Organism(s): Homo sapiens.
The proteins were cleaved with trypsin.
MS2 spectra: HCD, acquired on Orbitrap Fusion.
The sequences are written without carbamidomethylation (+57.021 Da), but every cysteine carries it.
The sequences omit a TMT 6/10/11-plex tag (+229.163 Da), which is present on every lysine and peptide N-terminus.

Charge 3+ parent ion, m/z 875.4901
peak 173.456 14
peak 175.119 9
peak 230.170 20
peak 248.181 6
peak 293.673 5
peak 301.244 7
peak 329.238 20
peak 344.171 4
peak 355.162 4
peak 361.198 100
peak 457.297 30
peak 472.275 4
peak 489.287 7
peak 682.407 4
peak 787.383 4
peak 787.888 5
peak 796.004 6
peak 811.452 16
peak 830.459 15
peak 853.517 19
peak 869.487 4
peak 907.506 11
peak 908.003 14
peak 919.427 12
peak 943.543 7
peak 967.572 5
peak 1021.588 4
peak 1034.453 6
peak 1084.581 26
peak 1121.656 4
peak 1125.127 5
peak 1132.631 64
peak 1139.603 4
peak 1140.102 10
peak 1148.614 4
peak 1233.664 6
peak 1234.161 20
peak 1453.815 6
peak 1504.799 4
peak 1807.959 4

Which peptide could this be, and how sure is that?
VQPQEPLVLKDVENTDWR
Est. probability: 0.99
Alternatives: none

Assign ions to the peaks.
175.119 → y1
230.170 → whole tag
301.244 → a1
329.238 → b1
344.171 → y2-NH3
355.162 → PQE internal
361.198 → y2
457.297 → b2
682.407 → b4
796.004 → b10^2
811.452 → b5
853.517 → b11^2
869.487 → precursor-H2O^3
907.506 → y13^2
908.003 → y13^2 isotope
919.427 → y7
967.572 → b13^2
1021.588 → b7
1034.453 → y8
1084.581 → y16^2
1132.631 → b16^2
1139.603 → y17-H2O^2
1140.102 → y17-NH3^2
1148.614 → y17^2
1504.799 → y10